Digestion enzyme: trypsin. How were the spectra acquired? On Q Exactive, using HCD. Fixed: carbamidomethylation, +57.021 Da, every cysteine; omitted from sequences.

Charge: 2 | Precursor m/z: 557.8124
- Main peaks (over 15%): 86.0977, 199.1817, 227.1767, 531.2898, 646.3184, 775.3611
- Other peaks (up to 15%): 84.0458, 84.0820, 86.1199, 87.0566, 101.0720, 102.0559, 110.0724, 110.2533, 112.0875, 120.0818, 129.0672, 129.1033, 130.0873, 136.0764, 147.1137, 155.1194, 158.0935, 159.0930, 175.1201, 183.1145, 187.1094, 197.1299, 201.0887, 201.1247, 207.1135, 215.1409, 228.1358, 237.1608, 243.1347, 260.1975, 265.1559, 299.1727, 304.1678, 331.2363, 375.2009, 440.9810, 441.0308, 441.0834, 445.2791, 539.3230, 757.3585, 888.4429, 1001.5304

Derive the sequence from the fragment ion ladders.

Precursor m/z 557.8124, charge 2+, neutral mass 1113.610 Da.

y ions: C-terminus first, starting mass water plus a proton (19.018):
y1 175.1201: +156.1023 = R
y3 375.2009: +200.0808 = a gap (could be A + E, in either order)
y? 531.2898: +156.0889 = a gap (could be R, or G + V, in either order)
y? 646.3184: +115.0286 = perhaps D
y? 775.3611: +129.0427 = E
y? 888.4429: +113.0818 = L/I
y? 1001.5304: +113.0875 = L/I
Subtracting the last y ion from MH+: 113.09 = L/I

What the steps support is LLLE{115.0286}{156.0889}{200.0808}R; they leave the rest open. I and L are not distinguished.

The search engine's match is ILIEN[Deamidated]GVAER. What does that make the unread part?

115.0286 Da is N[Deamidated], whose residues add up to 115.027.
156.0889 Da is GV, whose residues add up to 156.090.
200.0808 Da is AE, whose residues add up to 200.080.
Its calculated mass is 1113.603 Da, and the precursor gives 1113.610.

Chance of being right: 99%
Fragment matches: 84.05 = imm. E-H2O | 86.10 = imm. L/I | 102.06 = imm. E | 112.09 = imm. R-NH3 | 158.09 = y_1-NH3 | 175.12 = y_1 | 199.18 = a_2 | 201.09 = AE internal | 215.14 = IE-CO internal | 227.18 = b_2 | 228.14 = GVA internal | 243.13 = IE internal | 375.20 = y_3 | 531.29 = y_5 | 646.32 = y_6 | 757.36 = y_7-H2O | 775.36 = y_7 | 888.44 = y_8 | 1001.53 = y_9